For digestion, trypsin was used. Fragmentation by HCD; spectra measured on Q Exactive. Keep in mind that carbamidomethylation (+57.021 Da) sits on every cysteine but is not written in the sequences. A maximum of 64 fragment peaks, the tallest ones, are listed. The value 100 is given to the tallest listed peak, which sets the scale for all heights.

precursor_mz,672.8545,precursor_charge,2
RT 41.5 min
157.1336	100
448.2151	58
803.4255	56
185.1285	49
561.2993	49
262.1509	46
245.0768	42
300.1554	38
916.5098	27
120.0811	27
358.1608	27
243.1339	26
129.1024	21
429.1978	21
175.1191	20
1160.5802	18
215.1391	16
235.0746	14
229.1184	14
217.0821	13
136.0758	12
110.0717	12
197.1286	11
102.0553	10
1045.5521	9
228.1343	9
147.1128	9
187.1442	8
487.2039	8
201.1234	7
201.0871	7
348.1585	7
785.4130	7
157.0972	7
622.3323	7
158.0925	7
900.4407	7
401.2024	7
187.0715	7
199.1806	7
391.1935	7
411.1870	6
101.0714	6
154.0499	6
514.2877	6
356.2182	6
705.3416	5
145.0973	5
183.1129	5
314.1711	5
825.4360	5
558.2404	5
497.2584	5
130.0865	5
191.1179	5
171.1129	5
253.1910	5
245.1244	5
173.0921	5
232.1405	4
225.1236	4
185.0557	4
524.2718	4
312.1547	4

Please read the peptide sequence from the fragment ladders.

With a charge of 2+, the precursor at m/z 672.8545 amounts to 1343.694 Da as a neutral molecule.

y ladder (C-terminus first), start = water + proton (19.018):
y1 175.1191: +156.1013 = R
y2 262.1509: +87.0318 = S
y3 391.1935: +129.0426 = E
y4 448.2151: +57.0216 = G
y5 561.2993: +113.0842 = L/I
y7 803.4255: +242.1262 = a gap that could be E + L/I, or K + N
y8 916.5098: +113.0843 = L/I
y9 1045.5521: +129.0423 = E
y10 1160.5802: +115.0281 = D
Interval from the last y ion to the full peptide (MH+): 184.12 = a gap that could be A + L/I

b ladder, starting at 1.007 for a proton, read from the N-terminus:
b2 185.1285: +184.1212 = a gap that could be A + L/I
b3 300.1554: +115.0269 = D
b4 429.1978: +129.0424 = E

These singly charged ions give only part of the sequence: (184.1212 Da)DEL(242.1262 Da)LGESR. Leu and Ile weigh the same, so both are written L.

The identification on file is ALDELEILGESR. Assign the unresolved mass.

The gap of 184.1212 is AL, calculated 184.121.
The gap of 242.1262 is EI, calculated 242.127.
Its calculated mass is 1343.693 Da, and the precursor gives 1343.694.

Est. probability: 0.99
Peak annotations: {"175.1191": "y1 +R", "262.1509": "y2 +S", "391.1935": "y3 +E", "448.2151": "y4 +G", "561.2993": "y5 +L", "803.4255": "y7 +EI", "916.5098": "y8 +L", "1045.5521": "y9 +E", "1160.5802": "y10 +D", "185.1285": "b2 +AL", "300.1554": "b3 +D", "429.1978": "b4 +E", "158.0925": "y1-NH3", "245.1244": "y2-NH3", "785.4130": "y7-H2O", "411.1870": "b4-H2O", "524.2718": "b5-H2O", "157.1336": "a2", "401.2024": "a4", "171.1129": "int(LG)", "187.0715": "int(GE)", "201.1234": "int(LD-CO)", "215.1391": "int(EL-CO)", "217.0821": "int(ES)", "225.1236": "int(EL-H2O)", "229.1184": "int(LD)", "243.1339": "int(EL)", "245.0768": "int(DE)", "356.2182": "int(LEI)", "358.1608": "int(LDE)", "487.2039": "int(DELE)", "102.0553": "E immonium"}